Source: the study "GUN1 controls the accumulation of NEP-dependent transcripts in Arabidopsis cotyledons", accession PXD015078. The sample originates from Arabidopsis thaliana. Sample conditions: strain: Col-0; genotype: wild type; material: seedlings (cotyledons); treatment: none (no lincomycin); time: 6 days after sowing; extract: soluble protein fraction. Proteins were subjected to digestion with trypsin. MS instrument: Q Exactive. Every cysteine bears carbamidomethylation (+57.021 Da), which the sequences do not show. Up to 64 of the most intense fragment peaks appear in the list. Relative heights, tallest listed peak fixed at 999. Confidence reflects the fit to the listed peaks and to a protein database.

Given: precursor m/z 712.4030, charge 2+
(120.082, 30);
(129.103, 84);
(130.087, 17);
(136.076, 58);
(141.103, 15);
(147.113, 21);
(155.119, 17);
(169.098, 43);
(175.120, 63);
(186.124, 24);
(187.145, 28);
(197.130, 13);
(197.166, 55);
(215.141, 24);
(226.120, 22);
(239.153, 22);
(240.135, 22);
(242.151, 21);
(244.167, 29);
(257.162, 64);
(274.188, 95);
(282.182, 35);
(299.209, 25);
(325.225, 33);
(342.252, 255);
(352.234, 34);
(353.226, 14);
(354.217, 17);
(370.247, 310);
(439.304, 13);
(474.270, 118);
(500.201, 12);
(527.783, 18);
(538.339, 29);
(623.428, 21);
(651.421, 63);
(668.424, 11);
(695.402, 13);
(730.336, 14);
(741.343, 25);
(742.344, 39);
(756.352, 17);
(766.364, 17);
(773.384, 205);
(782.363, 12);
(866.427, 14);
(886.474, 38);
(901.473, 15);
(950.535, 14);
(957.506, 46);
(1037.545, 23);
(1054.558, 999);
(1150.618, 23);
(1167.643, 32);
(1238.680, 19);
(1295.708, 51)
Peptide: KGAIPALPSDAEVR - firm
Modified residues: none; Elemental formula: C62H106N18O20; Explained intensity: 79%; Bond coverage: 10 of 13; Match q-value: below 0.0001; Residues whose order the peaks leave open: P8-D10, A11-E12
What each peak is: y1 = 175.120; y2 = 274.188; y4 = 474.270; y7 = 773.384; y8 = 886.474; y9 = 957.506; y10 = 1054.558; y10++ = 527.783; y11 = 1167.643; y12 = 1238.680; y13 = 1295.708; b2 = 186.124; b3 = 257.162; b4 = 370.247; b6 = 538.339; b7 = 651.421; b10 = 950.535; b12 = 1150.618; y7-NH3 = 756.352; b2-NH3 = 169.098; b3-H2O = 239.153; b3-NH3 = 240.135; b4-H2O = 352.234; a4 = 342.252; a7 = 623.428; GAI internal = 242.151; AIP internal = 282.182; PSDAE internal = 500.201